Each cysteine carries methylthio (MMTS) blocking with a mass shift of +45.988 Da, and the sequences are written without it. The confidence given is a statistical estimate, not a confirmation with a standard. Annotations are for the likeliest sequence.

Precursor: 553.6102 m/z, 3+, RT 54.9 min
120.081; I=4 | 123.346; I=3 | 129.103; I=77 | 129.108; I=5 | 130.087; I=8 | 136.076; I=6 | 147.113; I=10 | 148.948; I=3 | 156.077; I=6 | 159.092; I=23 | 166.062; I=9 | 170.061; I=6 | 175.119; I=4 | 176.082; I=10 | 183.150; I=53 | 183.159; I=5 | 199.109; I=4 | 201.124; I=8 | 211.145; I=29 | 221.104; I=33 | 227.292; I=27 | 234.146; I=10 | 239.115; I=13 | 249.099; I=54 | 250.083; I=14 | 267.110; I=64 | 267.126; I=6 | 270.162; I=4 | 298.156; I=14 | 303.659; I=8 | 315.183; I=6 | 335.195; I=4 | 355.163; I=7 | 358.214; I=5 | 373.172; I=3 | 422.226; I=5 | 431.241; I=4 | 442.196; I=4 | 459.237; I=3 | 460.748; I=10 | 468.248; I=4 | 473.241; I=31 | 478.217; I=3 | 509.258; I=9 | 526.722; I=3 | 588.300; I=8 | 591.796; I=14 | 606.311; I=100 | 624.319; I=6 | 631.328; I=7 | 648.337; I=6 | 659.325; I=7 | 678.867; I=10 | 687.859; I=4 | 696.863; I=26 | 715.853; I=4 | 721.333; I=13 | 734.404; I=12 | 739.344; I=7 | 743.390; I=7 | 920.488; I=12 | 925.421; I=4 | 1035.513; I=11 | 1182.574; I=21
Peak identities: 606.311 is y6+; 129.103 is y1-H2O+; 267.110 is b2+; 249.099 is b2-H2O+; 183.150 is internal PI-CO; 473.241 is internal PIFD; 211.145 is internal PI; 696.863 is y12++; 159.092 is y3-H2O++; 1182.574 is y10+; 591.796 is y10++; 721.333 is b6-H2O+; 239.115 is a2+; 920.488 is y8+; 734.404 is y7+; 1035.513 is y9+; 147.113 is y1+; 460.748 is y8++; 234.146 is y2+; 509.258 is y5+; 130.087 is y1-NH3+; 588.300 is y6-H2O+; 303.659 is y6++; 739.344 is b6+; 659.325 is internal PIFDW; 315.183 is internal WK; 648.337 is y11++; 624.319 is b5+; 358.214 is internal PIF; 422.226 is y4+; 687.859 is y12-H2O++; 335.195 is y3+; 120.081 is imm. F; 925.421 is b7+; 459.237 is b4-H2O+; 373.172 is internal PSST
Best match: EHPIFDWKPSSTSK - 99%
Mods: none
Elemental formula: C76H111N19O23
Error: -0.8 ppm
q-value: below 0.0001
Neutral mass: 1657.809 Da
Stretches of unproven order: E1-H2

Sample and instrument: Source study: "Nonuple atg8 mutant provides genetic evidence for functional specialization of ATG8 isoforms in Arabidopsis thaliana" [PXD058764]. The sample originates from Arabidopsis thaliana. Digestion protease: trypsin. Fragmentation by HCD; spectra measured on Orbitrap Exploris 480.